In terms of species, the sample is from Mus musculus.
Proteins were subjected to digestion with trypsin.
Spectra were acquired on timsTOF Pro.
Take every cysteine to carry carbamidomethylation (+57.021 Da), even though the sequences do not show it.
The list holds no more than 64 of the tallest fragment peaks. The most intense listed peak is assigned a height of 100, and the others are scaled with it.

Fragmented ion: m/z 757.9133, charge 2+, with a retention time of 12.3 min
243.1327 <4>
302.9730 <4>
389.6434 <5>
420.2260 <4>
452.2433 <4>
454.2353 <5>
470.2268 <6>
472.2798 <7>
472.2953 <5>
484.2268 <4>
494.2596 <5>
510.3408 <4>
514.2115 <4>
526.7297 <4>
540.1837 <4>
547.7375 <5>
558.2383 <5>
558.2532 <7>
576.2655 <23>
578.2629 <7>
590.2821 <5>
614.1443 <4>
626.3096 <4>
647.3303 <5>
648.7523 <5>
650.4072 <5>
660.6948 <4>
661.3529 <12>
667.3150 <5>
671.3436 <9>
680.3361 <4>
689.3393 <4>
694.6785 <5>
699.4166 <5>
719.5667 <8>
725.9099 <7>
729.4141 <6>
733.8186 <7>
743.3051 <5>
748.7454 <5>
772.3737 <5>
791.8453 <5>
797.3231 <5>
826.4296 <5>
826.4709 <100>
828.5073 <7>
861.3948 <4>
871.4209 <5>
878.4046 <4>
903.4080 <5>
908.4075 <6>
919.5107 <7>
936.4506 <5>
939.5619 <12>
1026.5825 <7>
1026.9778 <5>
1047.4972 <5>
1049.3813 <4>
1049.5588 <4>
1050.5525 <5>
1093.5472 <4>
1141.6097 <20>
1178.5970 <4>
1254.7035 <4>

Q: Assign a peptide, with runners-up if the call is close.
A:
  M(+15.99)LIDSIPSVAPTVR, probability 99%

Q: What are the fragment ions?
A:
PSVAP internal	452.2433
y4	472.2953
b5-H2O	558.2532
b5	576.2655
a6	661.3529
b6-H2O	671.3436
b6	689.3393
prec-CH4SO++	725.9099
y7	729.4141
y8	826.4709
y9	939.5619
y10	1026.5825
y11	1141.6097
y12	1254.7035

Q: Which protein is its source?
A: Predicted gene 1096 (Gm1096, A0ABA7IXB7), residues 122 to 135.

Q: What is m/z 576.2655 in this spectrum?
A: At m/z 576.2655: b5, corresponding to the first 5 residues (MLIDS), charge 1+.